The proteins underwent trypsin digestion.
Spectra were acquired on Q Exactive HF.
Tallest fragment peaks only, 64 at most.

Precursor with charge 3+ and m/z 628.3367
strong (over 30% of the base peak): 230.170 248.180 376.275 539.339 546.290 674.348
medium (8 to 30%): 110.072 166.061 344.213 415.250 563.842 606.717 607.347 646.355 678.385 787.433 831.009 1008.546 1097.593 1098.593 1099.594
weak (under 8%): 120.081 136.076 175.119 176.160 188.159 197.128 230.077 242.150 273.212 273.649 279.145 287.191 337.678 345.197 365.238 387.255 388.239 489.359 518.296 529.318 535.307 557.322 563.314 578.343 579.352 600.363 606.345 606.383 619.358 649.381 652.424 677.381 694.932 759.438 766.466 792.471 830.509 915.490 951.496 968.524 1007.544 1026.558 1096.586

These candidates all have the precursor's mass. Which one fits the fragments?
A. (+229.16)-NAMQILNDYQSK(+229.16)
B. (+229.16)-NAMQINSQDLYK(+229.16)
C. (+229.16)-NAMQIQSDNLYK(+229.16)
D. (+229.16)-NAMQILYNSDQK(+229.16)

C.

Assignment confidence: 99%
Ions assigned: Imm-Y 136.076, cleaved tag 230.170, b1 344.213, y1 376.275, a2 387.255, b2 415.250, a3 518.296, y2 539.339, b3 546.290, a4 646.355, y3 652.424, b4 674.348, a5 759.438, y4 766.466, b5 787.433, b6 915.490, y6-NH3 951.496, y6 968.524, y7 1096.586